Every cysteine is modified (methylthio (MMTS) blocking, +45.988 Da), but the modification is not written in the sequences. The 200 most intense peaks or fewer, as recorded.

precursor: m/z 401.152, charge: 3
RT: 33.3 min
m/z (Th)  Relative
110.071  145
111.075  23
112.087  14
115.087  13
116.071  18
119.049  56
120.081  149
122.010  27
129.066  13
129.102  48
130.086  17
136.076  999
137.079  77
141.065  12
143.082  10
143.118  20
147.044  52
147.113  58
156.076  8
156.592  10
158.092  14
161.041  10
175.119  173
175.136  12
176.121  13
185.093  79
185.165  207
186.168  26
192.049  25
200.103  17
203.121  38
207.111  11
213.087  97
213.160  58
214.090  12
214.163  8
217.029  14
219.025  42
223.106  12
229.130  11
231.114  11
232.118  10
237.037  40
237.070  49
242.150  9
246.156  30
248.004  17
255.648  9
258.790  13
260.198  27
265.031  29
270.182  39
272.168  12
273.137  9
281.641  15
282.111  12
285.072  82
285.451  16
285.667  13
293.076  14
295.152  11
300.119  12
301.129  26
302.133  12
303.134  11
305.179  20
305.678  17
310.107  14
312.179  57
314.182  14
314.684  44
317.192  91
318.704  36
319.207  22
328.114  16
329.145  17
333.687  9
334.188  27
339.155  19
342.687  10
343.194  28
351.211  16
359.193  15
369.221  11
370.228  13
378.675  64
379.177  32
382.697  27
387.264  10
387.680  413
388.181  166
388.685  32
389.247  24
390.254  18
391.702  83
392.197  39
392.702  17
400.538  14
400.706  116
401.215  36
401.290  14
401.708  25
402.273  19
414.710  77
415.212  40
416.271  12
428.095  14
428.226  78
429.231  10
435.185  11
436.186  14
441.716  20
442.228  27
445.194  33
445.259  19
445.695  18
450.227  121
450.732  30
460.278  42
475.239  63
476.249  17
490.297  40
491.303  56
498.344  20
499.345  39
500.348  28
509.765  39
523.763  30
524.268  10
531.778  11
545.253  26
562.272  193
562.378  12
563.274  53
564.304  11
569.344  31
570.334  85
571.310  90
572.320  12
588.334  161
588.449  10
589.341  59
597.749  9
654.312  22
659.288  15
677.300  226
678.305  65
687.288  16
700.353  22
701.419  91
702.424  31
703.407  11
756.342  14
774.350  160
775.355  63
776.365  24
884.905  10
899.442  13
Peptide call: YCDPDSYHR (prob. 99%)
Molecular formula: C50H68N14O17S2
Calculated monoisotopic mass: 1200.4328 Da
Bonds covered: 7 of 8
Organism: Rattus norvegicus
Precursor neutral mass: 1200.434 Da
Residues the ladder does not order: Y1-C2
Fragment matches: 175.119 y1+, 312.179 y2+, 156.592 y2++, 475.239 y3+, 562.272 y4+, 281.641 y4++, 677.300 y5+, 339.155 y5++, 774.350 y6+, 387.680 y6++, 258.790 y6+++, 445.194 y7++, 428.095 b3+, 158.092 y1-NH3+, 295.152 y2-NH3+, 545.253 y4-NH3+, 659.288 y5-H2O+, 756.342 y6-H2O+, 378.675 y6-H2O++, 436.186 y7-H2O++, 285.072 a2+, 185.093 int. DP-CO, 213.087 int. DP, 237.037 int. CD-CO, 265.031 int. CD, 273.137 int. YH-CO, 282.111 int. PDS-H2O, 300.119 int. PDS, 301.129 int. YH, 328.114 int. DPD, 110.071 immonium H, 112.087 immonium R-NH3, 136.076 immonium Y, 111.075 immonium H M+1, 137.079 immonium Y M+1, 176.121 y1+ M+1, 214.090 int. DP M+1, 302.133 int. YH M+1, 379.177 y6-H2O++ M+1, 388.181 y6++ M+1, 388.685 y6++ M+2, 445.695 y7++ M+1, 563.274 y4+ M+1, 678.305 y5+ M+1, 775.355 y6+ M+1, 776.365 y6+ M+2

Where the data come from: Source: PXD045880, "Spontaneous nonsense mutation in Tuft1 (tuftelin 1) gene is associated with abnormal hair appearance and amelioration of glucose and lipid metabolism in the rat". In terms of species, the sample is from Rattus norvegicus. Sample conditions: strain: BXH6 recombinant inbred; material: liver; genotype: Tuft1 nonsense mutant. The proteins underwent trypsin digestion. Which instrument and fragmentation? Orbitrap Exploris 480 and HCD.